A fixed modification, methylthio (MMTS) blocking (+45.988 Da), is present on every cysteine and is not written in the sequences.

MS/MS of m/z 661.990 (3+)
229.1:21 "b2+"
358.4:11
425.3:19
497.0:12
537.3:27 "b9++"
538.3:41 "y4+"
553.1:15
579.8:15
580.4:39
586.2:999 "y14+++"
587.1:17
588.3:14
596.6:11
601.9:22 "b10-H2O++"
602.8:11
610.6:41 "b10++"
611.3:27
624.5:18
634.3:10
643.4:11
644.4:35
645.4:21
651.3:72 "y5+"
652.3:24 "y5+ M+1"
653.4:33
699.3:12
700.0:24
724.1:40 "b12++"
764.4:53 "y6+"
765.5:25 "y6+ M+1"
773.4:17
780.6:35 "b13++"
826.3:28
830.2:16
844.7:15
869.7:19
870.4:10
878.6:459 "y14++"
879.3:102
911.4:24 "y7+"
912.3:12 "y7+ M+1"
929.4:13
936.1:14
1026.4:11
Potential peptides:
* LDPNFDKNEFLLLCEK (99%)
Elemental formula: C89H138N20O27S2; Theoretical neutral mass: 1982.9482 Da; Backbone bonds with an ion: 6 of 15; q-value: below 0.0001; From protein: Mitochondrial import inner membrane translocase subunit TIM44 (BEMITA_LOCUS12221, A0A9P0F9J2); Neutral mass: 1982.948 Da

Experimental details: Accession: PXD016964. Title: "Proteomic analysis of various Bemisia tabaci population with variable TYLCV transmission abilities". The sample comes from Bemisia tabaci. Recorded for this sample: material: whole adult insects; medium: cotton seedlings. The enzyme used for digestion was trypsin. Tandem mass spectra were obtained on LTQ Orbitrap Velos. Fragment masses are of low resolution, good to about 0.5 m/z.